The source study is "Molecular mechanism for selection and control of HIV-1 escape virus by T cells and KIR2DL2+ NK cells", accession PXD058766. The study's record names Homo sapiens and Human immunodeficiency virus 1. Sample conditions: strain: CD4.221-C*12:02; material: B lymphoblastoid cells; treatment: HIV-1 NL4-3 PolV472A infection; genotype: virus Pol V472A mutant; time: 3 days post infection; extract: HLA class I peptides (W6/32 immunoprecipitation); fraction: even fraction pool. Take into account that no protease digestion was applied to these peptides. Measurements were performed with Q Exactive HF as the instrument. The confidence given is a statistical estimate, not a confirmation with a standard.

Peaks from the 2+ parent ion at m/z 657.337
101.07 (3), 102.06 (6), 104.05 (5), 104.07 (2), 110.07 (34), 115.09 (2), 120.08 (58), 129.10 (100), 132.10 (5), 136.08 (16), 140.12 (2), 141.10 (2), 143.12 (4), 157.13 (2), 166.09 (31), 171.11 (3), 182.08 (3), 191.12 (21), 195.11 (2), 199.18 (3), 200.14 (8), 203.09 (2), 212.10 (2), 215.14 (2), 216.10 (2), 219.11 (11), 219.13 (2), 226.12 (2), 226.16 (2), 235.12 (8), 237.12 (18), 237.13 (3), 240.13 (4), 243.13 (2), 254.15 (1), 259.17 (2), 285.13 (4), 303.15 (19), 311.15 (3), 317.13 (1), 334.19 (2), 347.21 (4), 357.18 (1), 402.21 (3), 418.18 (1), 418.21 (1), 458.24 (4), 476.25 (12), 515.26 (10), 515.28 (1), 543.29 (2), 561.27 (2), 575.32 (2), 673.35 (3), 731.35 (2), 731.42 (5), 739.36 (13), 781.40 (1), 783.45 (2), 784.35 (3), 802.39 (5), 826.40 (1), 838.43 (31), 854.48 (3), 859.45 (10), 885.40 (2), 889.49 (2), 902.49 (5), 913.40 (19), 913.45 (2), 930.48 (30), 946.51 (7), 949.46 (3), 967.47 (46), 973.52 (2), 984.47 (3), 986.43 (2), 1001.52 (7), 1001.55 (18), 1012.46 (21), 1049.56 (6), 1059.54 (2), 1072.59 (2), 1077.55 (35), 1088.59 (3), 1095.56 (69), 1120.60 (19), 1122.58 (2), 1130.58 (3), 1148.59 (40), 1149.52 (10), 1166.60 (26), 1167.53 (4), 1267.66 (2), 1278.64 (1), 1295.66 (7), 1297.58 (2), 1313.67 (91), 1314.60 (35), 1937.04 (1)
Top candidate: FAKEVRTGGMAF (secure, 99%)
Formula: C59H92N16O16S
Monoisotopic mass: 1312.6598 Da
Matched intensity: 55%
Cleavages seen: 10 of 11
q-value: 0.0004
From protein: Fatty acid synthase (FASN, P49327)
Position in protein: 671-682
Order not shown by the fragments: T7-G8
Fragment matches:
102.06,imm(E)
104.05,imm(M)
120.08,imm(F)
166.09,y1
191.12,a2
200.14,int AK
203.09,int MA
216.10,int TGG
219.11,b2
237.12,y2
317.13,int GGMA
347.21,b3
458.24,b4-H2O
476.25,b4
575.32,b5
731.42,b6
739.36,y7
838.43,y8
889.49,b8
946.51,b9
949.46,y9-H2O
967.47,y9
1049.56,a10
1059.54,b10-H2O
1077.55,b10
1095.56,y10
1120.60,a11
1130.58,b11-H2O
1148.59,b11
1166.60,y11
1313.67,parent